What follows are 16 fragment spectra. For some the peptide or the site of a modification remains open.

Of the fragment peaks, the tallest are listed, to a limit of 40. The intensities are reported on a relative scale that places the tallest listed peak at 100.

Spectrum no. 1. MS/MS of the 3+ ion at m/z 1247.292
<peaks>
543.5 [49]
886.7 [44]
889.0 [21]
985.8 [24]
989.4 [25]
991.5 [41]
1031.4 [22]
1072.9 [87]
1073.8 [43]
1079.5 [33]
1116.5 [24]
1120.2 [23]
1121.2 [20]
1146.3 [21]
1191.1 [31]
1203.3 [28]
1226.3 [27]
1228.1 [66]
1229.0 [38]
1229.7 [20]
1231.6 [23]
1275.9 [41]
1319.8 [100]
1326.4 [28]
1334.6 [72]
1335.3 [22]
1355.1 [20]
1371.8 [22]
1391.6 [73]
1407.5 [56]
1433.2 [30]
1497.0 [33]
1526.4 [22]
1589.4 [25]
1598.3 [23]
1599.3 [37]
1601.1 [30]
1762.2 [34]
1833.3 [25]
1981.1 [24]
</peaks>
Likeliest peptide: GELFTQLVEDLGM(+15.99)QLAASQQVEYVSVDDIPAEVK via the M+2 peak (60%)
Assigned peaks: 543.5 y5, 886.7 y8, 985.8 y9, 989.4 y18 2+, 1072.9 y10, 1073.8 y10 isotope, 1589.4 b29-H2O 2+, 1598.3 b29 2+, 1762.2 b16, 1833.3 b17

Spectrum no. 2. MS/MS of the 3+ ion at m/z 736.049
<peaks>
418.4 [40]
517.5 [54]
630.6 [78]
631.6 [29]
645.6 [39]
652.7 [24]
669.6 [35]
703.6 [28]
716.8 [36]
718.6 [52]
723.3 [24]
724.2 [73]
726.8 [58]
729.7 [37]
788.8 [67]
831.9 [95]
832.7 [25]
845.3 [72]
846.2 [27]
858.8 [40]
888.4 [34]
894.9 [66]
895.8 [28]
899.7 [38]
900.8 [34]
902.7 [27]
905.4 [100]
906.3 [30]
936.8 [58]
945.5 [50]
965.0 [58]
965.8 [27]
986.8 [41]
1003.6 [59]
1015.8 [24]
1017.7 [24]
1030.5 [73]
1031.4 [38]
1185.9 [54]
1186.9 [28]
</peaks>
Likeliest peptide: EAPVFTEQSTEQ(+0.98)EVLVTGIK (45%) / EAPVFTEQ(+0.98)STEQEVLVTGIK (40%)
Assigned peaks (best match): 418.4 y4, 517.5 y5, 630.6 y6, 631.6 y6 isotope, 645.6 b6, 729.7 y7, 858.8 y8, 902.7 b8, 936.8 b17-H2O 2+, 945.5 b17 2+, 1003.6 y18 2+

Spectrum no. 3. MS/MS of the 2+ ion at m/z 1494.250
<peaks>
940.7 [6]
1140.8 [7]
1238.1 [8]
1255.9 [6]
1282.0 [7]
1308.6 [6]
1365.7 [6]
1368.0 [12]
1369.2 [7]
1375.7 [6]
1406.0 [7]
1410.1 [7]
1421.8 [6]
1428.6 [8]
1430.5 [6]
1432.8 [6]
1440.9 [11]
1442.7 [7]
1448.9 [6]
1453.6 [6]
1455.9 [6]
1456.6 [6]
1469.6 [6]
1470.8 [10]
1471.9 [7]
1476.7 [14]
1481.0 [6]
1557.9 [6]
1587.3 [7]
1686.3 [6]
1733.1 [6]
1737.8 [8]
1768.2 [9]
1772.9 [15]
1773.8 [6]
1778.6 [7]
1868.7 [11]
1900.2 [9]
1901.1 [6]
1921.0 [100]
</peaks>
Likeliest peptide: NSIIIMTSNIGSQFILNSLEAGESYER via the M+1 peak (60%)
Assigned peaks: 940.7 y8, 1140.8 y10, 1368.0 y12, 1369.2 y12 isotope, 1481.0 y13, 1733.1 b16, 1900.2 y17, 1901.1 y17 isotope

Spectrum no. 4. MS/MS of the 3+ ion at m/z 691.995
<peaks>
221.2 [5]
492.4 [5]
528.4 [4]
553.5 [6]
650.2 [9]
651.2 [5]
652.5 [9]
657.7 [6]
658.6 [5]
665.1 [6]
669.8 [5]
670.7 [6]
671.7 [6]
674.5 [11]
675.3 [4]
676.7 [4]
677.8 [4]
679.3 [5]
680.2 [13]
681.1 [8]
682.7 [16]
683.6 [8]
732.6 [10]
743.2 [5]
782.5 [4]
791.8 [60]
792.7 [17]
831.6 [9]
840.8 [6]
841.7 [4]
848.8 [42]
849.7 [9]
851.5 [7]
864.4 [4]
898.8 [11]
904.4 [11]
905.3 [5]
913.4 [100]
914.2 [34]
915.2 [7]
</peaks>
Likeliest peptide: TFENPVSWGVDLASEHER via the M+1 peak (95%)
Theoretical neutral mass: 2071.9599 Da
Intensity explained: 43%
Assigned peaks: 650.2 y11 2+, 791.8 y14 2+, 848.8 y15 2+, 913.4 y16 2+

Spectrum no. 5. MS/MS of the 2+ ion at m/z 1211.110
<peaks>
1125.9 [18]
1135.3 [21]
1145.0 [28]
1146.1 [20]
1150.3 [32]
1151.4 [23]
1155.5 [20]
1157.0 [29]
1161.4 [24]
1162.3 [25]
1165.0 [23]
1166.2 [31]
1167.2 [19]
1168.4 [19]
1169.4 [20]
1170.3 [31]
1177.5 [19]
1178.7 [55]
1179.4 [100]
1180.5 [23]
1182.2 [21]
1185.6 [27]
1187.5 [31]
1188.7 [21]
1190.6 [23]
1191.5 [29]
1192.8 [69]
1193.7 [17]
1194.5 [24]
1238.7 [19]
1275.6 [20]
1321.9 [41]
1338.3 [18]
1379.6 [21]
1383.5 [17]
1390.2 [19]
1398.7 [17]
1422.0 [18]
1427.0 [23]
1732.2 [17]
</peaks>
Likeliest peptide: KGYEVLYM(+15.99)VDAIDEYAVGQLK via the M+1 peak (35%)
Assigned peaks: 1321.9 y12, 1398.7 b12

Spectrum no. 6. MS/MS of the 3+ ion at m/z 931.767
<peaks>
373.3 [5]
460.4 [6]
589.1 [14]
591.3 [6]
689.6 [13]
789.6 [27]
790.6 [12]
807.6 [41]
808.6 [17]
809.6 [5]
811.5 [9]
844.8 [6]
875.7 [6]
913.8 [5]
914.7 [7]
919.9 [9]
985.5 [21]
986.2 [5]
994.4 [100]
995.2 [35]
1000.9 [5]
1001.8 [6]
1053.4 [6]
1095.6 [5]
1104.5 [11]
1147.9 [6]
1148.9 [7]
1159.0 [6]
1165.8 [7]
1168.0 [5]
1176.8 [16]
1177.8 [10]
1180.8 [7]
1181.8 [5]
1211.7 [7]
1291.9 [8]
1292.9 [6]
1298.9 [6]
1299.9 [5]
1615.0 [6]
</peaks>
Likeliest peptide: LTGTDVGYPGGFW(+3.99)FDPFGWGTASPEK (35%)
Assigned peaks: 460.4 y4, 589.1 y11 2+, 689.6 y7, 789.6 b8-H2O, 790.6 b8-H2O isotope, 807.6 b8, 808.6 b8 isotope, 875.7 y8, 914.7 y9-H2O, 994.4 y18 2+, 1053.4 b19 2+, 1104.5 y20 2+, 1165.8 b12, 1168.0 b22 2+, 1176.8 y11, 1177.8 y11 isotope, 1291.9 y12, 1292.9 y12 isotope

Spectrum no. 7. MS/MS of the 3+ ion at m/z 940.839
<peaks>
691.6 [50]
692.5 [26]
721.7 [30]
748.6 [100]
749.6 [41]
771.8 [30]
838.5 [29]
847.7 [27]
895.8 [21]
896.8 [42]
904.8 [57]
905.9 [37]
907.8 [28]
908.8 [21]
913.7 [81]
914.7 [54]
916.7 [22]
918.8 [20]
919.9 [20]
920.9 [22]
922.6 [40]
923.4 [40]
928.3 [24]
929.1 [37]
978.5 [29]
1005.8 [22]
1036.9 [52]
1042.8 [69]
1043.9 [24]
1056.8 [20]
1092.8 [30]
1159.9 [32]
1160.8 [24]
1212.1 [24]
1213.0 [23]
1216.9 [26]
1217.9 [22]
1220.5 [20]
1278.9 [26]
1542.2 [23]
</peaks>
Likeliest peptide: LILNDGSTVPYGVLVWSTGVGPSNFVK via the M+1 peak (90%)
Theoretical neutral mass: 2818.4905 Da
Intensity explained: 49%
Assigned peaks: 691.6 y6, 692.5 y6 isotope, 748.6 y7, 749.6 y7 isotope, 771.8 b15 2+, 847.7 y8, 895.8 b9-H2O, 904.8 y9, 913.7 b9, 914.7 b9 isotope, 978.5 b19-H2O 2+, 1005.8 y10, 1036.9 b20 2+, 1092.8 y11, 1278.9 y12, 1542.2 b15

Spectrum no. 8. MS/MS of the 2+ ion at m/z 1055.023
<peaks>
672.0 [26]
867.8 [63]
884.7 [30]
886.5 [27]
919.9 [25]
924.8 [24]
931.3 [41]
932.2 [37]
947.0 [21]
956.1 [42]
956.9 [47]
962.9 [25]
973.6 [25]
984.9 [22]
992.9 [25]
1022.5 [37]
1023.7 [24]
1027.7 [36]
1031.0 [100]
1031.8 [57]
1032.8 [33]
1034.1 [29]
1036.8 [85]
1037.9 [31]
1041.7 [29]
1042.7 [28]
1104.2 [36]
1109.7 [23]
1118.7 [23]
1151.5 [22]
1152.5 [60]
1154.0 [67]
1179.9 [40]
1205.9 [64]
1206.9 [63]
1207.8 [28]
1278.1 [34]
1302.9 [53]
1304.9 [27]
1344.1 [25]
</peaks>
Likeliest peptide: LVDSSSNTVSSFSTNFIFR via the M+1 peak (80%)
Assigned peaks: 884.7 y7, 886.5 b9-NH3, 973.6 b10-NH3, 1118.7 y9, 1205.9 y10, 1304.9 y11

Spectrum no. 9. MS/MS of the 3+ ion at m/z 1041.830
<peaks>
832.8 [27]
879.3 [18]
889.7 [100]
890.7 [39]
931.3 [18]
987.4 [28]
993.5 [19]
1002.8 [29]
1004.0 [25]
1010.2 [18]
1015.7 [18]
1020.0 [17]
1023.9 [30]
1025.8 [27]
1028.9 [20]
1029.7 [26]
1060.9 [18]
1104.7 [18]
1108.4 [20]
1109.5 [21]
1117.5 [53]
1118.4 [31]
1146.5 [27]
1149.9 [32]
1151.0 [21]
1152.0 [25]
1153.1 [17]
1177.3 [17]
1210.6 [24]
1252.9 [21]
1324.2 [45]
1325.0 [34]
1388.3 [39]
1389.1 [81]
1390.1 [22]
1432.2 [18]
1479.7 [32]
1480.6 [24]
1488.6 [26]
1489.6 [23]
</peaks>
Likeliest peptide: VAVDHDDIQMQ(+0.98)DFIESEFLGEQVESIK via the M+1 peak (60%) / VAVDHDDIQ(+0.98)MQDFIESEFLGEQVESIK via the M+1 peak (15%) / VAVDHDDIQMQDFIESEFLGEQVESIK via the M+2 peak (10%)
Either deamidation, or the instrument picked a heavier isotope.
Assigned peaks (best match): 832.8 y7, 889.7 y8, 890.7 y8 isotope, 993.5 b9, 1002.8 y9, 1117.5 b19 2+, 1146.5 b20 2+, 1149.9 y10, 1151.0 y10 isotope, 1324.2 b23 2+, 1389.1 b24 2+, 1432.2 b25 2+

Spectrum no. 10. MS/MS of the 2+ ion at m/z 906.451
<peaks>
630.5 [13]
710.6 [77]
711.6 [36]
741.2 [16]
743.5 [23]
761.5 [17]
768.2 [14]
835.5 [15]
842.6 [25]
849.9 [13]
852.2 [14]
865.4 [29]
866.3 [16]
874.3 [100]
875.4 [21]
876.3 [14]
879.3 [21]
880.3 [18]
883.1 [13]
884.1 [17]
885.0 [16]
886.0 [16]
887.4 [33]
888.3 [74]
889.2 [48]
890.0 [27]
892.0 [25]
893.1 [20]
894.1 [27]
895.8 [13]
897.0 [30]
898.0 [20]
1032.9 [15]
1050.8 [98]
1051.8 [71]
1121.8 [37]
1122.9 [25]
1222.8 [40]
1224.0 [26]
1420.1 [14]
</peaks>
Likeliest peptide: M(+15.99)EAGALTAPGWIQNAHK via the M+1 peak (80%)
Assigned peaks: 710.6 y6, 711.6 y6 isotope, 743.5 b8-H2O, 761.5 b8, 768.2 y15 2+, 897.0 precursor-H2O 2+, 1050.8 y9, 1051.8 y9 isotope, 1121.8 y10, 1122.9 y10 isotope, 1222.8 y11, 1224.0 y11 isotope

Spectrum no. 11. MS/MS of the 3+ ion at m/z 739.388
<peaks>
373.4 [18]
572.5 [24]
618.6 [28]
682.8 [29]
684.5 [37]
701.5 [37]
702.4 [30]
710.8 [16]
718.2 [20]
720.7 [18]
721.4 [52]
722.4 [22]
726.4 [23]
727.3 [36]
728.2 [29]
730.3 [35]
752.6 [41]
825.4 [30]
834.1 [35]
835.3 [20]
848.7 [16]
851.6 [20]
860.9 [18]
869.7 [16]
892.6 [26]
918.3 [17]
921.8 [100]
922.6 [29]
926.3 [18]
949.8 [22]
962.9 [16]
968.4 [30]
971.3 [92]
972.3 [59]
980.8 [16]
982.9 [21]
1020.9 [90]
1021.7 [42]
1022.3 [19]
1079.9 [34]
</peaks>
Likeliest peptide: YSLLAGFVEVGETFEQAVVR via the M+2 peak (99%)
Theoretical neutral mass: 2213.1368 Da
Intensity explained: 49%
Assigned peaks: 373.4 y3, 572.5 y5, 682.8 y12 2+, 701.5 y6, 752.6 b7, 834.1 y15 2+, 848.7 y7, 851.6 b8, 869.7 y16 2+, 921.8 b17 2+, 926.3 y17 2+, 949.8 y8, 971.3 b18 2+, 980.8 b9, 982.9 y18 2+, 1020.9 b19 2+, 1079.9 b10

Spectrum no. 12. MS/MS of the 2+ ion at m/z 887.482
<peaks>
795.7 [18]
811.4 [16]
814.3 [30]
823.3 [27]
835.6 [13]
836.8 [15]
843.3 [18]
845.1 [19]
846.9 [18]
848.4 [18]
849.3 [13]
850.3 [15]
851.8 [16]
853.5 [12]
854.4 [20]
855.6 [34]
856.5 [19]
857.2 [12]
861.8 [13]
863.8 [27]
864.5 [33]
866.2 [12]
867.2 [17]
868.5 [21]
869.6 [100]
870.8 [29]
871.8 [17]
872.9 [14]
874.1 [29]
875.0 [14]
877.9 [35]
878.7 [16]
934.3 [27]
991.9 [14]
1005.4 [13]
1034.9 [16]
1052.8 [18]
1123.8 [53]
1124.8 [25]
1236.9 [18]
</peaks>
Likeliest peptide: KISAHIAAAVAETAYEK via the M+1 peak (45%)
Assigned peaks: 823.3 y16 2+, 863.8 b9, 877.9 precursor-H2O 2+, 1052.8 y10, 1123.8 y11, 1124.8 y11 isotope, 1236.9 y12

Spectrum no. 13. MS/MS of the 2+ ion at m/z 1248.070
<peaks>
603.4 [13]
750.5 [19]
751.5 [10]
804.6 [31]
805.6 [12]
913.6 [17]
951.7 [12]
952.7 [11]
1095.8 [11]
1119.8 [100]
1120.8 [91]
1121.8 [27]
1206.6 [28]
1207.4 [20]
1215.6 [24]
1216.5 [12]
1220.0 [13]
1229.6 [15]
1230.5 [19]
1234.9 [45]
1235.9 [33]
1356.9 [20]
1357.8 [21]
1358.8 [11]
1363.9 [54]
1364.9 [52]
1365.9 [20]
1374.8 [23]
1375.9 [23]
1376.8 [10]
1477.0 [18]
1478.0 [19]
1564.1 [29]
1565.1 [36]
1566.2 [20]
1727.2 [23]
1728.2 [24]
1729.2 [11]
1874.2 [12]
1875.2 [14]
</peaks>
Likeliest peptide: QSFAWM(+15.99)YSIEDPAFSESPSGIK via the M+2 peak (90%)
Theoretical neutral mass: 2492.1206 Da
Intensity explained: 62%
Assigned peaks: 750.5 b6-NH3, 751.5 b6-NH3 isotope, 804.6 y8, 805.6 y8 isotope, 913.6 b7-NH3, 951.7 y9, 1119.8 y11, 1234.9 y12, 1235.9 y12 isotope, 1356.9 b11-H2O, 1357.8 b11-NH3, 1358.8 b11-NH3 isotope, 1363.9 y13, 1364.9 y13 isotope, 1374.8 b11, 1375.9 b11 isotope, 1477.0 y14, 1478.0 y14 isotope, 1564.1 y15, 1727.2 y16, 1728.2 y16 isotope, 1874.2 y17, 1875.2 y17 isotope

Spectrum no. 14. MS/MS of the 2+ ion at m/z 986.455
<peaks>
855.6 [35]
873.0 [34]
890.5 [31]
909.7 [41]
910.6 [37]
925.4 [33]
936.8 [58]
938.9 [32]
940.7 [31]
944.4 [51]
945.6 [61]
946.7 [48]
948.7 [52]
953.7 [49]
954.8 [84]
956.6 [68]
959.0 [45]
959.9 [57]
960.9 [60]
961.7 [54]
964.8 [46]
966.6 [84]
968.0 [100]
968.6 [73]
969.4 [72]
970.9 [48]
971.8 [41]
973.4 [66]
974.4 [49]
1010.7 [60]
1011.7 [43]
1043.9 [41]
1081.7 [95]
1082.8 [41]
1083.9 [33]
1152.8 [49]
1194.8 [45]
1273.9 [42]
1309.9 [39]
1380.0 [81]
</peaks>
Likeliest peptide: YEEAVANLATTEM(+15.99)EVER via the M+1 peak (65%)
Assigned peaks: 890.5 b8, 909.7 y7, 1010.7 y8, 1011.7 y8 isotope, 1081.7 y9, 1082.8 y9 isotope, 1194.8 y10, 1380.0 y12

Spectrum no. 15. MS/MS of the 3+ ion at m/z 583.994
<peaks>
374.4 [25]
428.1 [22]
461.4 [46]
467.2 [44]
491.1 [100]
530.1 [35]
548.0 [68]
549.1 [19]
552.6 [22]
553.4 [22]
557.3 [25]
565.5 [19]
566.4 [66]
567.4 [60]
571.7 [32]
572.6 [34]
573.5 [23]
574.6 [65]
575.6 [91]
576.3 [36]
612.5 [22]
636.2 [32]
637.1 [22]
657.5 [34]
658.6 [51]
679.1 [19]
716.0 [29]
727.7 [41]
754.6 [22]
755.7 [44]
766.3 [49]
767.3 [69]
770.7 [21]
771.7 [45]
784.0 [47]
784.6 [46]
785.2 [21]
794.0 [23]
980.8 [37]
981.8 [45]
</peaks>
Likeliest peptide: AFTPTQILGM(+15.99)VLSNLK via the M+1 peak (35%)
Assigned peaks: 374.4 y3, 461.4 y4, 552.6 y10 2+, 557.3 y5-NH3, 574.6 y5, 766.3 y14 2+

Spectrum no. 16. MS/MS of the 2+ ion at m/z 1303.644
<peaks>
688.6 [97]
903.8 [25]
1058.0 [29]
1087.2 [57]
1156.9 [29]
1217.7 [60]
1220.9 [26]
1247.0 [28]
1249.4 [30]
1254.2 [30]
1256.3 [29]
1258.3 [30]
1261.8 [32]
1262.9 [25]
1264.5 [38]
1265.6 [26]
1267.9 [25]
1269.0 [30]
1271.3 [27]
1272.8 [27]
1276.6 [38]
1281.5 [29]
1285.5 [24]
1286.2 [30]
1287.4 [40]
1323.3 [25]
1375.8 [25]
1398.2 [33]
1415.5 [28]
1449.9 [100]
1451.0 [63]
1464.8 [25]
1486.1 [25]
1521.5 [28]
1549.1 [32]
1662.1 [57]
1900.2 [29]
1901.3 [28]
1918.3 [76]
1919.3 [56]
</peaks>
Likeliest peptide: YAVVPDEAVLVGQM(+15.99)GDASVPDTDIK via the M+1 peak (90%)
Theoretical neutral mass: 2604.2629 Da
Intensity explained: 50%
Assigned peaks: 688.6 y6, 1058.0 b10, 1087.2 y21 2+, 1156.9 b11, 1264.5 y12, 1265.6 y12 isotope, 1375.8 y13-NH3, 1449.9 y14, 1451.0 y14 isotope, 1549.1 y15, 1662.1 y16, 1900.2 b19-H2O, 1901.3 b19-H2O isotope, 1918.3 b19, 1919.3 b19 isotope

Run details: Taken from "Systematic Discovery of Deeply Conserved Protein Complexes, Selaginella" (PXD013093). Derived from Selaginella moellendorffii. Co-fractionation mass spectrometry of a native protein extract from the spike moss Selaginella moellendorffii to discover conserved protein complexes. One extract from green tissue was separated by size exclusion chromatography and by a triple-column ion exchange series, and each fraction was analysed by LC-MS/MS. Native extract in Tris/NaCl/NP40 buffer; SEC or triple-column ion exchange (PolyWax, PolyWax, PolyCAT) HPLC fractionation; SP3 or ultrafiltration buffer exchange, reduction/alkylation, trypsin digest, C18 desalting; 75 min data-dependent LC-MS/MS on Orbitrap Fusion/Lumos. Proteins were subjected to digestion with trypsin. Mass spectrometer used: Orbitrap Fusion Lumos. Fragment masses are of low resolution, good to about 0.5 m/z.